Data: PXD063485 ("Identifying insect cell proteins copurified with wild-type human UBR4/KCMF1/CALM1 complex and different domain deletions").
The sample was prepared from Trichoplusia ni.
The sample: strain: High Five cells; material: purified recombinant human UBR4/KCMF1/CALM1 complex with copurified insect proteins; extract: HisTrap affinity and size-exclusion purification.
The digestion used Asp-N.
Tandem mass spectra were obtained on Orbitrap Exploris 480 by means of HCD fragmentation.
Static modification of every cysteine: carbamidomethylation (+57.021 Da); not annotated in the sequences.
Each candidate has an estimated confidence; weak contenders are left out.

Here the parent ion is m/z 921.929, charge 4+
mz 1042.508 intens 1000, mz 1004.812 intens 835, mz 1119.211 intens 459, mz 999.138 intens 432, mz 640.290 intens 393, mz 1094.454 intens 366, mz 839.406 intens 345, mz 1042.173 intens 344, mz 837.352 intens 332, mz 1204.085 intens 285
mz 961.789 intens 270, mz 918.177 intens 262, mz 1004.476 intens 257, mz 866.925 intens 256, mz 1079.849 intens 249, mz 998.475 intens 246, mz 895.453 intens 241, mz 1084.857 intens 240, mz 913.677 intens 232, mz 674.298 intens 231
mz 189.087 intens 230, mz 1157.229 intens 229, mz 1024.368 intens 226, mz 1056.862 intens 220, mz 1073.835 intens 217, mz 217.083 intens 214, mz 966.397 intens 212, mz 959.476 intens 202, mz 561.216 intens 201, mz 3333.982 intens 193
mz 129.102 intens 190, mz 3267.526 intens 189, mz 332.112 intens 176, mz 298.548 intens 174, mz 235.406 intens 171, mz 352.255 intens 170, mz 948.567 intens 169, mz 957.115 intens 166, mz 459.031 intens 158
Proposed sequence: DTDTQLQEALAKARSSAATTSSGDGKQESEASRQC
Confidence in the match: 90%
Lower-ranked matches: nothing close
Modifications: only the fixed ones
Elemental formula: C144H242N48O63S
Monoisotopic mass: 3683.6929 Da
Matched intensity: 48%
Cleavages seen: 10 of 34
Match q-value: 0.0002
Organism: Trichoplusia ni
Observed mass: 3683.687 Da
Residues the ladder does not order: D1-T2, E8-D24, G25-K26, S29-C35
Interpreted peaks: a2 = 189.087, b2 = 217.083, b3 = 332.112, b5 = 561.216, y11(2+) = 640.290, b6 = 674.298, y7 = 837.352, y28(3+) = 961.789, y8 = 966.397, y29(3+) = 1004.476, y29(3+)+i = 1004.812, y30(3+) = 1042.173, y30(3+)+i = 1042.508, y31(3+) = 1084.857, y9 = 1094.454